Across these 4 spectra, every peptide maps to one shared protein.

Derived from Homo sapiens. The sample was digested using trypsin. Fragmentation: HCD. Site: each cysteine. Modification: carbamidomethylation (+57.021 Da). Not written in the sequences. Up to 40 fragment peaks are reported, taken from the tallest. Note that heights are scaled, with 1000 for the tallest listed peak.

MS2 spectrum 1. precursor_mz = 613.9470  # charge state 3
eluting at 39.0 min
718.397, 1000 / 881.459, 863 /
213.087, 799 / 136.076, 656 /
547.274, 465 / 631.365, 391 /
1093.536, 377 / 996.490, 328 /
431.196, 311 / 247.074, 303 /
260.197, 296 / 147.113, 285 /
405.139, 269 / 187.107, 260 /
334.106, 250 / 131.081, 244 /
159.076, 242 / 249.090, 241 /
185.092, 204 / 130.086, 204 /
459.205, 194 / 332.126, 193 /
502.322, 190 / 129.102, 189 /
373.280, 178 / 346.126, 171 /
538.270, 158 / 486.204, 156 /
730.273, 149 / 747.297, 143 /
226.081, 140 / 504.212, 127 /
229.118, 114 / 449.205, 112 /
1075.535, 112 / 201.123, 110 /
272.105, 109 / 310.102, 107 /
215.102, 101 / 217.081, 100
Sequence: ASMDVENPDYSEEILK - 99%
Peak assignments: y(1) 147.113; y(2) 260.197; y(3) 373.280; y(4) 502.322; y(5) 631.365; y(6) 718.397; y(7) 881.459; y(8) 996.490; y(9) 1093.536; y(9)++ 547.274; b(2) 159.076; b(4) 405.139; b(5) 504.212; b(7) 747.297; y(1)-H2O 129.102; y(1)-NH3 130.086; y(9)-H2O 1075.535; y(9)-H2O++ 538.270; b(3)-H2O 272.105; b(5)-H2O 486.204; b(7)-NH3 730.273; a(2) 131.081; int PD-CO 185.092; int DV-CO 187.107; int VE-CO 201.123; int PD 213.087; int DV 215.102; int SE 217.081; int VE 229.118; int MD 247.074; int SMD 334.106; int SEE 346.126; int SEEI 459.205; Y immonium 136.076

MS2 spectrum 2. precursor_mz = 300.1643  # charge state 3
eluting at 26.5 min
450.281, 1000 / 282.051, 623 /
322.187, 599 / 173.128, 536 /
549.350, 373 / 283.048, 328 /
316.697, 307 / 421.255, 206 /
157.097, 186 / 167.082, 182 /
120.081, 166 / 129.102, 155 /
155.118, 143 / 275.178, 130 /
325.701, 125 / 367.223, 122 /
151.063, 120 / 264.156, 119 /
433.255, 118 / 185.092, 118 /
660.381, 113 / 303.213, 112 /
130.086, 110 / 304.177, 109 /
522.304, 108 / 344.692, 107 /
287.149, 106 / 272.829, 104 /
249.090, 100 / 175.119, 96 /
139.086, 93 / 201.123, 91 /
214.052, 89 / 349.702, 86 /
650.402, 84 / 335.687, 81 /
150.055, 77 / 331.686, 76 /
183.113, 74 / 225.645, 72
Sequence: TM(ox)TVFRK - 98%
Peak assignments: y(2) 303.213; y(3) 450.281; y(3)++ 225.645; y(4) 549.350; y(4)++ 275.178; y(5) 650.402; y(5)++ 325.701; b(2) 249.090; y(1)-H2O 129.102; y(1)-NH3 130.086; y(3)-NH3 433.255; y(5)-H2O++ 316.697; b(2)-CH4SO 185.092; F immonium 120.081

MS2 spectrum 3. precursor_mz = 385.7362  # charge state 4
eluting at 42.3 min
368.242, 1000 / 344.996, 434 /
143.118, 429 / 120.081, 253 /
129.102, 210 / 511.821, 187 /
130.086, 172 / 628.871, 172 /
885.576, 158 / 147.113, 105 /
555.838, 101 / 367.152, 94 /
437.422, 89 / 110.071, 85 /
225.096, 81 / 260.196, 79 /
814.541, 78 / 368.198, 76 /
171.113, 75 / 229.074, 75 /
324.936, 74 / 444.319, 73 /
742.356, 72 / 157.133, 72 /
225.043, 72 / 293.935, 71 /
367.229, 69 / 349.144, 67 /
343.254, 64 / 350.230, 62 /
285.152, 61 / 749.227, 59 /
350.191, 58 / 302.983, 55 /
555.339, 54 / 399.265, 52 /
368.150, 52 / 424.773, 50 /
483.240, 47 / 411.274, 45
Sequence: IGLFSHAEIKAIIK - 99%
Peak assignments: y(1) 147.113; y(2) 260.196; y(4) 444.319; y(6)++ 343.254; y(7) 814.541; y(8) 885.576; y(9)++ 511.821; y(10)++ 555.339; y(11)++ 628.871; b(2) 171.113; y(1)-H2O 129.102; y(1)-NH3 130.086; y(7)-NH3++ 399.265; a(2) 143.118; H immonium 110.071; F immonium 120.081

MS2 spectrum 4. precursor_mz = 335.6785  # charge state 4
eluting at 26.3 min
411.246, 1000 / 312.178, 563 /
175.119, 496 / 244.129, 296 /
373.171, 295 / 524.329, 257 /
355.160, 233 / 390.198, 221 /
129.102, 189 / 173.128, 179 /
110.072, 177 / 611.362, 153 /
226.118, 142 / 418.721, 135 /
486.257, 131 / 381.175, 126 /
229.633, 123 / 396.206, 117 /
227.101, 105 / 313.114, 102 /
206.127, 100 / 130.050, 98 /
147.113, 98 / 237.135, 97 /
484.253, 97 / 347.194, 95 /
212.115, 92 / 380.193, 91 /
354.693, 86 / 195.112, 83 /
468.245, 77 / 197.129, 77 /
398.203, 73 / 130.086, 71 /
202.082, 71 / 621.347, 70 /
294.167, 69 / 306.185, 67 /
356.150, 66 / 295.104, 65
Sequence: KDEIENSIVHR - 99%
Peak assignments: y(1) 175.119; y(2) 312.178; y(3) 411.246; y(3)++ 206.127; y(4) 524.329; y(5) 611.362; y(5)++ 306.185; b(2) 244.129; b(3) 373.171; b(4) 486.257; y(2)-H2O 294.167; y(6)-NH3++ 354.693; y(7)-H2O++ 418.721; b(2)-H2O 226.118; b(2)-NH3 227.101; b(3)-H2O 355.160; b(4)-H2O 468.245; int NS 202.082; int VH 237.135; H immonium 110.072

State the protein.
U3 small nucleolar RNA-associated protein 6 homolog (UTP6, Q9NYH9).

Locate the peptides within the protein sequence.
IGLFSHAEIKAIIK (22-35), KDEIENSIVHR (81-91), ASMDVENPDYSEEILK (203-218), TMTVFRK (354-360).

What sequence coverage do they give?
In residues: 48 of 597, or 8%.